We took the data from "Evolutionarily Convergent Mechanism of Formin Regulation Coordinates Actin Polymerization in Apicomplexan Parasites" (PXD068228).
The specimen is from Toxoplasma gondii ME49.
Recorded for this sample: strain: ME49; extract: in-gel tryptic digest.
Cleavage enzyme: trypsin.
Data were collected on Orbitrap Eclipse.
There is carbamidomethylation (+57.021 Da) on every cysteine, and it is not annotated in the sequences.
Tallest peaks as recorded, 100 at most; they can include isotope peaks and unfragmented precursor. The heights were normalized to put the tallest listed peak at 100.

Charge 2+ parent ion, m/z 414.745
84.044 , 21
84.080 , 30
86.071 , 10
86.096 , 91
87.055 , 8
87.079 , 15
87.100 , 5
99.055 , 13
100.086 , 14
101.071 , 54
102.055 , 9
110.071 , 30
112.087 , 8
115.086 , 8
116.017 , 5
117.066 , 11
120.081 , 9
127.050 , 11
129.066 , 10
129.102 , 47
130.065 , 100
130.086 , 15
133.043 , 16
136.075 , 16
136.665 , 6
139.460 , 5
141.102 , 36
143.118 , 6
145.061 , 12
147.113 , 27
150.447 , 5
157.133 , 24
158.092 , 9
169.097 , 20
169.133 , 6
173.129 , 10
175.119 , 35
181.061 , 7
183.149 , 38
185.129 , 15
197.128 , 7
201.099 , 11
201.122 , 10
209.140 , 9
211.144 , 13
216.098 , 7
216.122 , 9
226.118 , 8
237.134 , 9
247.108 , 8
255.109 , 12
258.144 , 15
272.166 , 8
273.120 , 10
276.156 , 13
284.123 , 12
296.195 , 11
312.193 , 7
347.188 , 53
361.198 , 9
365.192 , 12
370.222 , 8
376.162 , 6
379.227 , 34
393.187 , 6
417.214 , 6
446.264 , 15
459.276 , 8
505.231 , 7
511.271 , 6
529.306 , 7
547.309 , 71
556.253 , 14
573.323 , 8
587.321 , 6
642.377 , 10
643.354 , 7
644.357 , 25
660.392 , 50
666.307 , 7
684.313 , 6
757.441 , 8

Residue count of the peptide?
A total of 8 residues.

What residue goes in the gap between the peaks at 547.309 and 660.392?
Gap: 113.083 | Match: leucine or isoleucine (L/I) | Residue mass: 113.084

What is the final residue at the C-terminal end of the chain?
Lysine, written K.

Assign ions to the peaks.
y1 147.113
y2 276.156
y3 347.188
y4 446.264
y5 547.309
y6 660.392
y7 757.441
y7^2 379.227
b2 169.097
y1-H2O 129.102
y1-NH3 130.086
y2-H2O 258.144
y6-H2O 642.377
y7-H2O^2 370.222
a2 141.102
PLT internal 312.193
immonium E-H2O 84.044
immonium K-NH3 84.080
immonium L/I 86.096
immonium E 102.055
immonium L/I isotope 87.100

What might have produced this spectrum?
- APLTVAEK - 99%

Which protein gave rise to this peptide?
Rhoptry neck protein RON5 (RON5, S8ERS3), residues 257 to 264.

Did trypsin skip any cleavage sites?
Missed sites: 0.